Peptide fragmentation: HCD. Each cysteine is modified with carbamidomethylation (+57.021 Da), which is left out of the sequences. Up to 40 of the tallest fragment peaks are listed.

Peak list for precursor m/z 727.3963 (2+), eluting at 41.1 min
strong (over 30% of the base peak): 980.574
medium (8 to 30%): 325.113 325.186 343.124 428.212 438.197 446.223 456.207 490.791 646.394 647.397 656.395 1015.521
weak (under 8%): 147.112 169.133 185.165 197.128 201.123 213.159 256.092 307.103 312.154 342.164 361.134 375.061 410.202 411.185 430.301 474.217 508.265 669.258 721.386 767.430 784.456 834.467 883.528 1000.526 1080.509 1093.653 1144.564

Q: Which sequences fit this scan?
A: EGSSLPVQPEVALK (very strong)

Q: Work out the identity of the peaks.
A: {"y1": 147.112, "y4": 430.301, "y6": 656.395, "y7": 784.456, "y8": 883.528, "y9": 980.574, "y9++": 490.791, "y10": 1093.653, "b4": 361.134, "b5": 474.217, "y7-NH3": 767.430, "b3-H2O": 256.092, "b4-H2O": 343.124, "b5-H2O": 456.207, "a5": 446.223, "internal PV-CO": 169.133, "internal PV": 197.128, "internal SL": 201.123, "internal PVQ": 325.186}

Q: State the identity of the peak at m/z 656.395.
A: m/z 656.395 corresponds to y6, i.e. the last 6 residues (PEVALK), charge 1+.